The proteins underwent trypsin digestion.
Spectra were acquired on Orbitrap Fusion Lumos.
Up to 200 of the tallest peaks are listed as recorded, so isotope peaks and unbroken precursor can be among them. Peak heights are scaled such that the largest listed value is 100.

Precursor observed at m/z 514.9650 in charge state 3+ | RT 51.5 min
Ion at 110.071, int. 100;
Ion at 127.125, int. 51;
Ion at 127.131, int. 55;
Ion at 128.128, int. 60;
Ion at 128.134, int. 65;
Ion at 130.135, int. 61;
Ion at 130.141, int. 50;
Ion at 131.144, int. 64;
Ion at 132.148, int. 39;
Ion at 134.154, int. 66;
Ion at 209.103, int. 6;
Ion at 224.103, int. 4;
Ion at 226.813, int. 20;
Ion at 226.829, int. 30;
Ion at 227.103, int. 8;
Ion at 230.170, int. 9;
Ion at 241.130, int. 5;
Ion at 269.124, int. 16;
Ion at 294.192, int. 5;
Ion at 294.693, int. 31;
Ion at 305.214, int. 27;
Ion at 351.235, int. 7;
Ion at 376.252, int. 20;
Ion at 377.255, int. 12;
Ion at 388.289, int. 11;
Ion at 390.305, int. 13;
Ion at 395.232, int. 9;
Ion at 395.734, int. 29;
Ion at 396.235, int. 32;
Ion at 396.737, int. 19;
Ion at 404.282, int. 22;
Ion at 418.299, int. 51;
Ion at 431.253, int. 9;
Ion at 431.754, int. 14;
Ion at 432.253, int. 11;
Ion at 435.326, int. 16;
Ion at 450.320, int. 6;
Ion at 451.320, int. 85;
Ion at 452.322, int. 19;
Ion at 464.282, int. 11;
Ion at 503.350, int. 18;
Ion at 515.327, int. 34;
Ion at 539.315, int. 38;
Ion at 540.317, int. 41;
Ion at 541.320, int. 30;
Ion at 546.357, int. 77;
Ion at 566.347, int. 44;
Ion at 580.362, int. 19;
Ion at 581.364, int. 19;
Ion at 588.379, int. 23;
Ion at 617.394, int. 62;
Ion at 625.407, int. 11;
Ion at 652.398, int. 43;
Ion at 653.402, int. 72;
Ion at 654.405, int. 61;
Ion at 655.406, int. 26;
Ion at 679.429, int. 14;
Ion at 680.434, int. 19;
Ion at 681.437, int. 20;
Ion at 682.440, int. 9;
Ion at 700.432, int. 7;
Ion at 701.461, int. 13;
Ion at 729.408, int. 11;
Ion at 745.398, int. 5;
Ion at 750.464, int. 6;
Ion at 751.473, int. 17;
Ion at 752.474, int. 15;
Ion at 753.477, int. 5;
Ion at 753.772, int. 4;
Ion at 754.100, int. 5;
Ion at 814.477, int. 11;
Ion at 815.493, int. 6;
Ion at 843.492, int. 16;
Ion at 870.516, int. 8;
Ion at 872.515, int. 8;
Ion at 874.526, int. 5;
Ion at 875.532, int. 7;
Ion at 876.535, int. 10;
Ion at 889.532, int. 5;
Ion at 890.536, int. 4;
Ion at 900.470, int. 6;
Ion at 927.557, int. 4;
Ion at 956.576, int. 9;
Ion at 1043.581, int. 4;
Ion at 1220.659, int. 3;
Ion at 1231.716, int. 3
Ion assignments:
  127.125 reporter
  127.131 reporter
  128.128 reporter
  128.134 reporter
  130.135 reporter
  130.141 reporter
  131.144 reporter
  132.148 reporter
  134.154 reporter
  269.124 int(PGN)
  305.214 intact tag
  390.305 a1
  418.299 b1
  451.320 y1
  452.322 y1 isotope
  546.357 b2
  566.347 y2
  700.432 b4
  729.408 y3
  814.477 b5
  900.470 y5
Sequences that fit:
  (+304.21)-LQPGNYDK(+304.21) [near certain]
Molecular formula: C57[13C]14H113N13[15N]4O20
Error: +2.1 ppm
Intensity explained: 43%
Precursor neutral mass: 1541.873 Da
Stretches of unproven order: none